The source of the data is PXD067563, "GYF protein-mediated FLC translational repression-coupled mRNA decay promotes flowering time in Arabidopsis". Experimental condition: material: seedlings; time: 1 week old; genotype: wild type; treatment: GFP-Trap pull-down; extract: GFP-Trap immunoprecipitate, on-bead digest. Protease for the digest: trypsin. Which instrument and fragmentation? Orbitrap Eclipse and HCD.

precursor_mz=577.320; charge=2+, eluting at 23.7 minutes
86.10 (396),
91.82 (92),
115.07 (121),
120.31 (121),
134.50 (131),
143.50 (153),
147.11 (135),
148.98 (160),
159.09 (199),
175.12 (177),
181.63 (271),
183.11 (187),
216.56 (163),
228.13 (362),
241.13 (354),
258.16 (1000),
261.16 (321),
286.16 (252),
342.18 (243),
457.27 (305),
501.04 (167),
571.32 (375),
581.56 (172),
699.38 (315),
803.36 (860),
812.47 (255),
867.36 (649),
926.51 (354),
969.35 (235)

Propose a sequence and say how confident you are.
{"LNNLQNPVNK": "near certain"}

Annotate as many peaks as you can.
y1 = 147.11 | y2 = 261.16 | y4 = 457.27 | y5 = 571.32 | y6 = 699.38 | y7 = 812.47 | y8 = 926.51 | b2 = 228.13 | b3 = 342.18 | Imm-L/I = 86.10